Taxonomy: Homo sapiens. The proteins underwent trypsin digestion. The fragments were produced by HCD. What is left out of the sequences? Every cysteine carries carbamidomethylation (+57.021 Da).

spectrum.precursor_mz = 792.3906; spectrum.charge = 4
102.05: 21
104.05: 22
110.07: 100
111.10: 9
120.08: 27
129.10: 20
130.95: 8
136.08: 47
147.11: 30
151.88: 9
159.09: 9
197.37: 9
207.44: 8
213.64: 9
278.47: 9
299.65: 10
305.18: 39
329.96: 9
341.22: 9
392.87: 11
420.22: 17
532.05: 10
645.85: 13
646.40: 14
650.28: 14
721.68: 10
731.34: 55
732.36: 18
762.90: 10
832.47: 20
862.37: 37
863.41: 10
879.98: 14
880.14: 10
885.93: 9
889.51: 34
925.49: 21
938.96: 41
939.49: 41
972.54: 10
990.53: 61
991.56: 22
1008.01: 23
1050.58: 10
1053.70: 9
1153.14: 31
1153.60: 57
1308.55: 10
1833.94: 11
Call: REGTGTEMPMIGDRVFVHYTGWLLDGTK [0.90]
Chemical formula: C140H216N38O42S2
Error: -1.4 ppm
Intensity explained: 58%
Bond coverage: 9 of 27
Protein match: Peptidyl-prolyl cis-trans isomerase FKBP4 (FKBP4, Q02790)
Residues: 39-66
Residues whose order the peaks leave open: R1-E7, P9-V17, T20-G21, W22-L24, G26-T27
Annotation: immonium H = 110.07 | y9 = 990.53 | y10 = 1153.60 | b7 = 731.34 | immonium Y = 136.08 | b17^2 = 938.96 | y3 = 305.18 | b8 = 862.37 | y1 = 147.11 | immonium F = 120.08 | immonium M = 104.05 | immonium E = 102.05 | y7 = 832.47 | y1-H2O = 129.10 | y4 = 420.22 | y9-H2O = 972.54 | immonium W = 159.09